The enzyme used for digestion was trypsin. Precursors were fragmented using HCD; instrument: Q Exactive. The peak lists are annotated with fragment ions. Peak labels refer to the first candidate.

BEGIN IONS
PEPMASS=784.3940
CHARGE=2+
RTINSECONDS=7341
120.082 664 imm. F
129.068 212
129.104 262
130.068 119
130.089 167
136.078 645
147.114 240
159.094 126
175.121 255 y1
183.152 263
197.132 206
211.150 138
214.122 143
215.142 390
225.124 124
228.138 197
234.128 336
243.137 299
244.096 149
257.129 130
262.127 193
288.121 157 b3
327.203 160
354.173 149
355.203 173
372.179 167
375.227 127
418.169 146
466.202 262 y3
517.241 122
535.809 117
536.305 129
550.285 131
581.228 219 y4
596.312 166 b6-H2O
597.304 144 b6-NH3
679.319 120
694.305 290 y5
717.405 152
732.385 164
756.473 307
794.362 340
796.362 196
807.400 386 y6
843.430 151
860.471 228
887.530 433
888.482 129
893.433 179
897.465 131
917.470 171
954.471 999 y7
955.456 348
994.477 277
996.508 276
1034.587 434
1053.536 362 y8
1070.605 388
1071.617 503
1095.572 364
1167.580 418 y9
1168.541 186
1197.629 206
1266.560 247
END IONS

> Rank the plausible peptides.
ETGLNVFLLDMC[Carbamidomethyl]R (confidence 99%)
Probably co-isolated: SSNEVLNVIQGNTTVDELMMR [z=3] - y6 794.362, b8 843.430, y7 893.433, y8 994.477